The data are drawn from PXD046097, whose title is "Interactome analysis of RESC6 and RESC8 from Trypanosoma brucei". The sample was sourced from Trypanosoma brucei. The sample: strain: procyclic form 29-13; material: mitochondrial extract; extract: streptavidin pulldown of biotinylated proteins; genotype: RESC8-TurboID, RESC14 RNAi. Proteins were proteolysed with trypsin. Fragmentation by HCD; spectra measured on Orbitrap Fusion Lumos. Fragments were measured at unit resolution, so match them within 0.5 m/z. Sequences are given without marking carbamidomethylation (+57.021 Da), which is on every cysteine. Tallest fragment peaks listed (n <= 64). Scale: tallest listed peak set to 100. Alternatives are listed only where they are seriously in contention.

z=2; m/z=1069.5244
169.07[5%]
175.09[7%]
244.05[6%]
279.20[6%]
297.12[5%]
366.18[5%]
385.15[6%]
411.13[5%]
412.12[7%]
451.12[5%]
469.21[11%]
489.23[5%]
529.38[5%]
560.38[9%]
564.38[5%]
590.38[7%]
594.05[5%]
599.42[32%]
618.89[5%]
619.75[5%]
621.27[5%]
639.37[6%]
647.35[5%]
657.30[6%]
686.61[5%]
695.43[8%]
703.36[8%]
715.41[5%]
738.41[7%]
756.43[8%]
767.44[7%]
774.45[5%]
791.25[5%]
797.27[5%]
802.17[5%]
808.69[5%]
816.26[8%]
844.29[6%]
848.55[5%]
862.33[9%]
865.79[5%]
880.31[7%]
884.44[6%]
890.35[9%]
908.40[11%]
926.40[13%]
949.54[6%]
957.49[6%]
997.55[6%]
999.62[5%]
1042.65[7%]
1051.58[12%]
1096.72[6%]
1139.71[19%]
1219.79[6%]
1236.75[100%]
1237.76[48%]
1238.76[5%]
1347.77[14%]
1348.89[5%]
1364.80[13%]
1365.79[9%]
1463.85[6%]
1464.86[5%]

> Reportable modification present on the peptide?
None.

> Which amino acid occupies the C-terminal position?
Arginine, R.

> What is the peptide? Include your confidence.
EGGGEGSTVQPPPLEITAENR (confidence 0.99)

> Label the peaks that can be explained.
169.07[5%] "b(2)-H2O"
175.09[7%] "y(1)"
244.05[6%] "b(3)"
279.20[6%] "?"
297.12[5%] "?"
366.18[5%] "?"
385.15[6%] "?"
411.13[5%] "?"
412.12[7%] "?"
451.12[5%] "?"
469.21[11%] "b(6)-H2O"
489.23[5%] "y(4)"
529.38[5%] "?"
560.38[9%] "?"
564.38[5%] "?"
590.38[7%] "y(5)"
594.05[5%] "?"
599.42[32%] "?"
618.89[5%] "y(11)++"
619.75[5%] "?"
621.27[5%] "?"
639.37[6%] "?"
647.35[5%] "a(8)"
657.30[6%] "b(8)-H2O"
686.61[5%] "?"
695.43[8%] "?"
703.36[8%] "y(6)"
715.41[5%] "?"
738.41[7%] "?"
756.43[8%] "b(9)-H2O"
767.44[7%] "?"
774.45[5%] "b(9)"
791.25[5%] "?"
797.27[5%] "?"
802.17[5%] "?"
808.69[5%] "?"
816.26[8%] "?"
844.29[6%] "?"
848.55[5%] "?"
862.33[9%] "?"
865.79[5%] "?"
880.31[7%] "?"
884.44[6%] "b(10)-H2O"
890.35[9%] "?"
908.40[11%] "?"
926.40[13%] "?"
949.54[6%] "?"
957.49[6%] "?"
997.55[6%] "?"
999.62[5%] "b(11)"
1042.65[7%] "y(9)"
1051.58[12%] "?"
1096.72[6%] "?"
1139.71[19%] "y(10)"
1219.79[6%] "y(11)-NH3"
1236.75[100%] "y(11)"
1237.76[48%] "y(11) M+1"
1238.76[5%] "?"
1347.77[14%] "y(12)-NH3"
1348.89[5%] "y(12)-NH3 M+1"
1364.80[13%] "y(12)"
1365.79[9%] "y(12) M+1"
1463.85[6%] "y(13)"
1464.86[5%] "y(13) M+1"

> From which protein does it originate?
EF-hand domain-containing protein (Tb05.26K5.360, Q57ZW2), residues 150 to 170.

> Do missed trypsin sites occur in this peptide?
Missed sites: 0.

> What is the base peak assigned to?
The identity of the m/z 1236.75 peak is y(11): the last 11 residues (PPPLEITAENR), charge 1+.

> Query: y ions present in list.
y1, y4, y5, y6, y9, y10, y11, y12 and y13.